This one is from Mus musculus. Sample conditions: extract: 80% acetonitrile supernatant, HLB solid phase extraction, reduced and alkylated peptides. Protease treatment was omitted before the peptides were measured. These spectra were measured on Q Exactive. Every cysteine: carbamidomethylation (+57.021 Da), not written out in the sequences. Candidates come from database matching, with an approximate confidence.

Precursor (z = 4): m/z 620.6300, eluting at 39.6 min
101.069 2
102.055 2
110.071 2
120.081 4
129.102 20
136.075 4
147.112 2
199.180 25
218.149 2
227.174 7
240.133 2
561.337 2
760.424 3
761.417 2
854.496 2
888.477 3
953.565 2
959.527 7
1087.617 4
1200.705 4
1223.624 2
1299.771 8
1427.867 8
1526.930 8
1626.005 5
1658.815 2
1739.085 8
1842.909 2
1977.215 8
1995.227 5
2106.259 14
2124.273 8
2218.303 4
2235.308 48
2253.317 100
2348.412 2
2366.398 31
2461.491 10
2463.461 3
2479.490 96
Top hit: LIEEQKIVVKVLKAQAQSQKAK
ID confidence: 99%
PTMs: none; Chemical formula: C111H199N31O32; Calculated monoisotopic mass: 2478.4897 Da; Precursor error: +0.5 ppm; Share of listed intensity explained: 92%; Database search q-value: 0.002; Protein match: Large ribosomal subunit protein eL34 (Rpl34, Q9D1R9); Protein positions: 96-117; Precursor neutral mass: 2478.491 Da; Residues whose order the peaks leave open: Q5-K6, A16-Q17, S18-K20
Matched peaks: 102.055 [E immonium], 129.102 [y1-H2O], 147.112 [y1], 199.180 [a2], 218.149 [y2], 227.174 [b2], 561.337 [y5], 760.424 [y7], 854.496 [b7], 888.477 [y8], 953.565 [b8], 959.527 [y9], 1087.617 [y10], 1200.705 [y11], 1299.771 [y12], 1427.867 [y13], 1526.930 [y14], 1626.005 [y15], 1739.085 [y16], 1977.215 [y18-H2O], 1995.227 [y18], 2106.259 [y19-H2O], 2124.273 [y19], 2235.308 [y20-H2O], 2253.317 [y20], 2348.412 [y21-H2O], 2366.398 [y21], 2479.490 [precursor]